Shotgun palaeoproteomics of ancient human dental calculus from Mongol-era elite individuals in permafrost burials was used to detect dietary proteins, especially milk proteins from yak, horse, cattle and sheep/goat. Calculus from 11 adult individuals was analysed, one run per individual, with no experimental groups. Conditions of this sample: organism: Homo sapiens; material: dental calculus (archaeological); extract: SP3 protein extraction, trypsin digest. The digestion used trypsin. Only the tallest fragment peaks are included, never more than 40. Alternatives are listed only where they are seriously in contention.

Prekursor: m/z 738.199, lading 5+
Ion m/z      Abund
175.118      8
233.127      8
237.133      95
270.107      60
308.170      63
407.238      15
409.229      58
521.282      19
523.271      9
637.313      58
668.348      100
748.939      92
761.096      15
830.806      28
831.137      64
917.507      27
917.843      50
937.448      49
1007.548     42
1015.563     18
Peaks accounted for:
- 175.118: y1+ +R
- 409.229: y3+ +PH
- 523.271: y4+ +N
- 637.313: y5+ +N
- 748.939: y13++
- 1015.563: y18++
- 830.806: y22+++
- 917.507: y24+++ +PY
- 237.133: b2+ +VH
- 308.170: b3+ +A
- 407.238: b4+ +V
- 521.282: b5+ +N
- 668.348: b6+ +F
- 937.448: b9+ +PGD
- 270.107: internal PGD
- 831.137: y22+++ 13C
- 917.843: y24+++ 13C
ID: VHAVNFPGDPYPIHIDATFVPLRPGLIINNPHR
Match probability: 90%
Mods: none; Elemental formula: C172H260N48O43; Bonds covered: 13 of 32; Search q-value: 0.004; Measured neutral mass: 3685.959 Da; Order not fixed by the main ion series: V1-H2, P7-D9, P10-Y11, P12-I15, D16-V20, P21-I28, P31-H32